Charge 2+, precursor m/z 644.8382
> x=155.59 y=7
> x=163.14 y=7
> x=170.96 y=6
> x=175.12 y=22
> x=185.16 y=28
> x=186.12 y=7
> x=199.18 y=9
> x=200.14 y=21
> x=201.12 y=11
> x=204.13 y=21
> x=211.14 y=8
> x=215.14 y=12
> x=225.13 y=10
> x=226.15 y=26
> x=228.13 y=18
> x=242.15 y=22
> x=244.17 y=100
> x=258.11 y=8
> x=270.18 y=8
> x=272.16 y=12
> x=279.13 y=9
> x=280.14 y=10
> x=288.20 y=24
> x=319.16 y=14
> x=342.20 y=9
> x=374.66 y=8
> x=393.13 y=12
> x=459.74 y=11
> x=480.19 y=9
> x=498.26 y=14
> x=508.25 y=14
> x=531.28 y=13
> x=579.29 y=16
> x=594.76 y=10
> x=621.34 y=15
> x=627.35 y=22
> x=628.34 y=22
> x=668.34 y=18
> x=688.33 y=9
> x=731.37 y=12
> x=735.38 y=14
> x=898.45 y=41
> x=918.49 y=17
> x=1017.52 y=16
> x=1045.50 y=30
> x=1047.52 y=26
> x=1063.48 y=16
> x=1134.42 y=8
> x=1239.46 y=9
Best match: LQEHINYFPK
Certainty: 0.99
Other contenders: none close
PTMs: none
Chemical formula: C61H89N15O16
Calculated monoisotopic mass: 1287.6612 Da
Precursor mass error: +0.5 ppm
Backbone bonds with an ion: 7 of 9
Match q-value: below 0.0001
Source protein: NADH-quinone oxidoreductase subunit E (nuoE, O66842)
Residues: 16-25
Protein's organism: Aquifex aeolicus
Annotated peaks:
mz,ion
200.14,int. IN-CO
225.13,b2-NH3
226.15,y2-H2O
228.13,int. IN
242.15,b2
244.17,y2
258.11,int. QE
459.74,y7²⁺
508.25,b4
579.29,y9-H2O²⁺
621.34,b5
668.34,y5
735.38,b6
898.45,b7
918.49,y7
1017.52,a8
1045.50,b8
1047.52,y8

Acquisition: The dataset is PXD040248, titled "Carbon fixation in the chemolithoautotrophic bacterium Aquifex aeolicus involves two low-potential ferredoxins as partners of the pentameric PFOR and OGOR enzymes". The sample was prepared from Aquifex aeolicus. Experimental condition: strain: VF5; material: cells; medium: SME mineral medium with thiosulfate under H2/CO2; time: late exponential phase; extract: total protein extract (5% SDS), S-Trap digestion. enzyme=trypsin. Instrument = Q Exactive; fragmentation = HCD.